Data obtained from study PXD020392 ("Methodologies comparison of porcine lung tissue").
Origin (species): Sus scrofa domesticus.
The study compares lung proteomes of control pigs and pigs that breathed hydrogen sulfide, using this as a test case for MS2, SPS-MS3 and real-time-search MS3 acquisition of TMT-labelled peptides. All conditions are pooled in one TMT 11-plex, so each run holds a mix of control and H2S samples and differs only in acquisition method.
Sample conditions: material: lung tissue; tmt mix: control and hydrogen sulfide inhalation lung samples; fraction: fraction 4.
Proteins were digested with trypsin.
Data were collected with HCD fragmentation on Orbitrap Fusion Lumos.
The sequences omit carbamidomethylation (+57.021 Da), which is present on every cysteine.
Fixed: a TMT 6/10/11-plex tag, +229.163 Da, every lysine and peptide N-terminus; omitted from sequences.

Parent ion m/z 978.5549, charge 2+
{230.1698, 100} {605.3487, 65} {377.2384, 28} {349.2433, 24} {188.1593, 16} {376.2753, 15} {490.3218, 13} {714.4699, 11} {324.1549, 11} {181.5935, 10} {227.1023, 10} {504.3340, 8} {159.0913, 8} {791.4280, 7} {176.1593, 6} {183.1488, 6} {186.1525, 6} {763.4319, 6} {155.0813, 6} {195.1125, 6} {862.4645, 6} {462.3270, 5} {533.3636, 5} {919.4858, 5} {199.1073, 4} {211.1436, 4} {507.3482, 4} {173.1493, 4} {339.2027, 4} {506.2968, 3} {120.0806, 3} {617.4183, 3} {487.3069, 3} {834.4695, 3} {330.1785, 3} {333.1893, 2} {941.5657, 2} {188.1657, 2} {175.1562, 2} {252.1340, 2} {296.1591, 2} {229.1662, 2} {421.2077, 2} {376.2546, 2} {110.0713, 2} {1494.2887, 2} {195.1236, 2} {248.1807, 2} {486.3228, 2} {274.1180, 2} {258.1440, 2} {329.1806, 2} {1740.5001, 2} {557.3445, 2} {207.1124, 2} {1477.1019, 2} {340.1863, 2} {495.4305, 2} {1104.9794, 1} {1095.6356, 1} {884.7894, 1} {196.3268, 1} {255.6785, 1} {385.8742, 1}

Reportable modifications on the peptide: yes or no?
None.

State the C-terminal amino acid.
K, that is, lysine.

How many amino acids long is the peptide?
The peptide has 13 residues.

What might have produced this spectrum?
FLDWAGPPEPLQK
Estimated confidence: firm

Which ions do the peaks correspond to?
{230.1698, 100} [tag ion] {605.3487, 65} [b3] {377.2384, 28} [b1] {349.2433, 24} [a1] {188.1593, 16} [?] {376.2753, 15} [y1] {490.3218, 13} [b2] {714.4699, 11} [y4] {324.1549, 11} [PPE internal] {181.5935, 10} [?] {227.1023, 10} [PE internal] {504.3340, 8} [y2] {159.0913, 8} [immonium W] {791.4280, 7} [b4] {176.1593, 6} [?] {183.1488, 6} [PL-CO internal] {186.1525, 6} [?] {763.4319, 6} [a4] {155.0813, 6} [GP internal] {195.1125, 6} [PP internal] {862.4645, 6} [b5] {462.3270, 5} [a2] {533.3636, 5} [?] {919.4858, 5} [b6] {199.1073, 4} [PE-CO internal] {211.1436, 4} [PL internal] {507.3482, 4} [?] {173.1493, 4} [?] {339.2027, 4} [PLQ internal] {506.2968, 3} [?] {120.0806, 3} [immonium F] {617.4183, 3} [y3] {487.3069, 3} [y2-NH3] {834.4695, 3} [a5] {330.1785, 3} [?] {333.1893, 2} [?] {941.5657, 2} [?] {188.1657, 2} [?] {175.1562, 2} [?] {252.1340, 2} [GPP internal] {296.1591, 2} [?] {229.1662, 2} [?] {421.2077, 2} [PPEP internal] {376.2546, 2} [?] {110.0713, 2} [?] {1494.2887, 2} [?] {195.1236, 2} [?] {248.1807, 2} [?] {486.3228, 2} [y2-H2O] {274.1180, 2} [?] {258.1440, 2} [?] {329.1806, 2} [?] {1740.5001, 2} [?] {557.3445, 2} [?] {207.1124, 2} [?] {1477.1019, 2} [?] {340.1863, 2} [EPL internal] {495.4305, 2} [?] {1104.9794, 1} [?] {1095.6356, 1} [?] {884.7894, 1} [?] {196.3268, 1} [?] {255.6785, 1} [?] {385.8742, 1} [?]

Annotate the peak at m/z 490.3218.
m/z 490.3218 = b2; the first 2 residues (FL), charge 1+.